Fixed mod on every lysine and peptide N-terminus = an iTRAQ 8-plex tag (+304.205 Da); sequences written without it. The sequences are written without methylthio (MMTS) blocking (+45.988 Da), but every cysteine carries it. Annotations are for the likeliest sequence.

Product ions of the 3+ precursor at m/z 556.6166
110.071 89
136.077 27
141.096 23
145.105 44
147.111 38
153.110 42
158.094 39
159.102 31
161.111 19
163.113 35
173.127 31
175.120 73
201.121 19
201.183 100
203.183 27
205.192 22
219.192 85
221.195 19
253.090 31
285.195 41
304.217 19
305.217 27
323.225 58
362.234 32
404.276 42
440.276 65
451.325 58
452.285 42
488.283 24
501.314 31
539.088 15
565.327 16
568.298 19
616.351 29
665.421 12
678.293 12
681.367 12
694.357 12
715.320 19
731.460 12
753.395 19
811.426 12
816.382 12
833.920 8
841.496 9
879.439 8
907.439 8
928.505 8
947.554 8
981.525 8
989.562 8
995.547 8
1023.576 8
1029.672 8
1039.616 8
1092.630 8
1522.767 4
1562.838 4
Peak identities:
- 110.07: Imm-H
- 158.09: y1-NH3+
- 175.12: y1+
- 305.22: whole tag
- 452.29: b1+
- 501.31: y4+
- 616.35: y5+
- 715.32: b3+
- 753.40: y6+
- 816.38: b4+
Best hit: FCNTVHDIVNR
Est. probability: 0.99
Alternatives: none found
Molecular formula: C64[13C]7H114N21[15N]O20S2
Monoisotopic mass: 1666.8226 Da
Cleavages seen: 7 of 10
Species: Homo sapiens
Measured neutral mass: 1666.828 Da
Residues the ladder does not order: C2-N3, I8-N10

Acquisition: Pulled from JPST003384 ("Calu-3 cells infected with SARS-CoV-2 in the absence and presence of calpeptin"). Organism of origin: Homo sapiens. Sample conditions: strain: Calu-3; material: cells. Proteins were proteolysed with trypsin. Tandem mass spectra were obtained on TripleTOF 5600.